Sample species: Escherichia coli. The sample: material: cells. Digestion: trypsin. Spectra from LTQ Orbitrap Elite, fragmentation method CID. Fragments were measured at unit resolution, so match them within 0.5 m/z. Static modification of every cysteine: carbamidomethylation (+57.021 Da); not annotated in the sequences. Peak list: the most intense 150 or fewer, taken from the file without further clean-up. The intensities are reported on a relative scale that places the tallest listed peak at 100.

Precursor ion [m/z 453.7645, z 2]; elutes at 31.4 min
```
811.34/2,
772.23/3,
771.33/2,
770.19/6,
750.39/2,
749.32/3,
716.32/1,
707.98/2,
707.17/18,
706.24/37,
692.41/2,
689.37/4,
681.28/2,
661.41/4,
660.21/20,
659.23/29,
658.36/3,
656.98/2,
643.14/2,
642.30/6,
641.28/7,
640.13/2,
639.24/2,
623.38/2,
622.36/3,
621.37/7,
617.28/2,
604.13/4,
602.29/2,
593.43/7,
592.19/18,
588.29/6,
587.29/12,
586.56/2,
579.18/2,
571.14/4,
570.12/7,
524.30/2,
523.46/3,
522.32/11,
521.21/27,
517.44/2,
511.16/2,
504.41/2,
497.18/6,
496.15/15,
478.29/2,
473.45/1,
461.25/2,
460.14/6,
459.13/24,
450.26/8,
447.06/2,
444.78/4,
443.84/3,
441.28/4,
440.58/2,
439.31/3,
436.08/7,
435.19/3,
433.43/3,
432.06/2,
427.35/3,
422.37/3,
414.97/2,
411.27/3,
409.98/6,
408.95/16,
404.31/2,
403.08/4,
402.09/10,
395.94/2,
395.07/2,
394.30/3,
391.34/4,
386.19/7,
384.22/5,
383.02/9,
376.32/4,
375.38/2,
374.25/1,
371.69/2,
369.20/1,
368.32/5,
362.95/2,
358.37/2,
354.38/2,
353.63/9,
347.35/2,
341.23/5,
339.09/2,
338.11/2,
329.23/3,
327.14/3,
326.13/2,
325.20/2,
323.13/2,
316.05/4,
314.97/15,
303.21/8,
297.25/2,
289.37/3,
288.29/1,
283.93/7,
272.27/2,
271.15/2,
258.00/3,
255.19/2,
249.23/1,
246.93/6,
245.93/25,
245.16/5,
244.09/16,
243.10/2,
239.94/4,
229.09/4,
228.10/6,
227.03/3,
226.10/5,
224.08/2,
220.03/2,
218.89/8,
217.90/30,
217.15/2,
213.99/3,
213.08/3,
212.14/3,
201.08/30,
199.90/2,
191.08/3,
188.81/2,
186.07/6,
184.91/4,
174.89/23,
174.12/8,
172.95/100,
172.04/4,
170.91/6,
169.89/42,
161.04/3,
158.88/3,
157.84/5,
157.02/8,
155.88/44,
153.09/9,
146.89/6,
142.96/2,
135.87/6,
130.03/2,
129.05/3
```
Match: SINAAFKR - confident, 99%
Error: +6.8 ppm
Explained intensity: 29%
Cleavages seen: 5 of 7
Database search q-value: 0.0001
Taxon: Escherichia coli
Measured neutral mass: 905.514 Da
Assignments:
y1 174.89
y4 521.21
y5 592.19
y6 706.24
y6++ 353.63
b2 201.08
b3 314.97
b6 604.13
a2 172.95
y4 M+1 522.32
y6 M+1 707.17